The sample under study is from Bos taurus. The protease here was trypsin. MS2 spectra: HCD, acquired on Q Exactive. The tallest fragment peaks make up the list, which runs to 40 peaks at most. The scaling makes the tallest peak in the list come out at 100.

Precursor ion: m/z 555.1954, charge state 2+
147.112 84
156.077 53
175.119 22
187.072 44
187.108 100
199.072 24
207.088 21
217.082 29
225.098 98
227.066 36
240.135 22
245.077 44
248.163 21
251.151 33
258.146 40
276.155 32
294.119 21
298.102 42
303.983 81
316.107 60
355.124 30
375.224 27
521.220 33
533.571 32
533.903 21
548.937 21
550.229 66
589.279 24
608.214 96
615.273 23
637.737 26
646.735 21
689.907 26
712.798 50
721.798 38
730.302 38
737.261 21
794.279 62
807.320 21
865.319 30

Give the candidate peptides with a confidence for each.
EDAGEYEC[+57.0215]H (confidence 0.99)

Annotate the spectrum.
| m/z | ion |
|---|---|
| 156.077 | y1 |
| 316.107 | y2 |
| 608.214 | y4 |
| 737.261 | y5 |
| 865.319 | y7 |
| 245.077 | b2 |
| 794.279 | b7 |
| 227.066 | b2-H2O |
| 298.102 | b3-H2O |
| 355.124 | b4-H2O |
| 217.082 | a2 |

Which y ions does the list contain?
y1, y2, y4, y5 and y7.

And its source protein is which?
Insulin-like growth factor-binding protein 7 (IGFBP7, F1MPP2), residues 241 to 249.